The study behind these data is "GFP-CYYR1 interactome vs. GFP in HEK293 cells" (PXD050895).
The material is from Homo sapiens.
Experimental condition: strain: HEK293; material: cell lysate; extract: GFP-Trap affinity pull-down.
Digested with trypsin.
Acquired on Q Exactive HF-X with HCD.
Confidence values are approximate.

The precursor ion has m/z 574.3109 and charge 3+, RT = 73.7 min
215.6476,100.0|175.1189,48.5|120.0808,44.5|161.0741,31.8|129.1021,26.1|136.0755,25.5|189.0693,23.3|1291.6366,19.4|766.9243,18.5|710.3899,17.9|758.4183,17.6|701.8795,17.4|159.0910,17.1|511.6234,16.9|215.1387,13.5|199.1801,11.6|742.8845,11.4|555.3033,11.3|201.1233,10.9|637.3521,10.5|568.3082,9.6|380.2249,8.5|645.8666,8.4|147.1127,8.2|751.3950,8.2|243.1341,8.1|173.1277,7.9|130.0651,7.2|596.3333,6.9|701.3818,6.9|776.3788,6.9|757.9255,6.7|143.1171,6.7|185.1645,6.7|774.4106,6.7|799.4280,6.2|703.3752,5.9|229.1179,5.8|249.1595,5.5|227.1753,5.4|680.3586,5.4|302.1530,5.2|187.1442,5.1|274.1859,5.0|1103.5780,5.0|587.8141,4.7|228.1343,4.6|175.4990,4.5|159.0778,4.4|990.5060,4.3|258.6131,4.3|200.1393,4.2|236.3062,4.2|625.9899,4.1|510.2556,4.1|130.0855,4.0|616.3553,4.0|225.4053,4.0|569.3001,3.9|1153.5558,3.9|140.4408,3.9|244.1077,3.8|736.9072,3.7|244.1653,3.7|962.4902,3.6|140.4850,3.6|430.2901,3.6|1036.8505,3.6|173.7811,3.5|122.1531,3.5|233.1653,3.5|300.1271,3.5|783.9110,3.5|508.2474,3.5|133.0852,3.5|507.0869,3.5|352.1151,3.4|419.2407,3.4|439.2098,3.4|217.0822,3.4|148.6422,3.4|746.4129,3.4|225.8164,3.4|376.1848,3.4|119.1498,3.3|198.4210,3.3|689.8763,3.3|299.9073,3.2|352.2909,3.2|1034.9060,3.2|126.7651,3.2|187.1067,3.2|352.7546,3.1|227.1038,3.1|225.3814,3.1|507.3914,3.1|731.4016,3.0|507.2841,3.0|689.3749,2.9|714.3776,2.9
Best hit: GMLEVFRELTDVRR (very high)
Modifications: none
Chemical formula: C74H125N23O22S
Precursor error: +1.1 ppm
Backbone bonds with an ion: 8 of 13
Protein: Tripartite motif-containing protein 5 (TRIM5, Q9C035)
Position in protein: 283-296
Organism: Homo sapiens
Observed mass: 1719.911 Da
Marked peaks:
- 175.1189: y1+
- 430.2901: y3+
- 215.6476: y3++
- 380.2249: y6++
- 596.3333: y9++
- 645.8666: y10++
- 710.3899: y11++
- 766.9243: y12++
- 511.6234: y12+++
- 555.3033: y13+++
- 189.0693: b2+
- 302.1530: b3+
- 1291.6366: b11+
- 587.8141: y9-NH3++
- 637.3521: y10-NH3++
- 701.3818: y11-H2O++
- 701.8795: y11-NH3++
- 757.9255: y12-H2O++
- 758.4183: y12-NH3++
- 161.0741: a2+
- 568.3082: p-H2O+++
- 187.1442: internal LT-CO
- 201.1233: internal EV-CO
- 215.1387: internal LT
- 217.0822: internal TD
- 229.1179: internal EV
- 243.1341: internal LE
- 376.1848: internal EVF
- 120.0808: imm F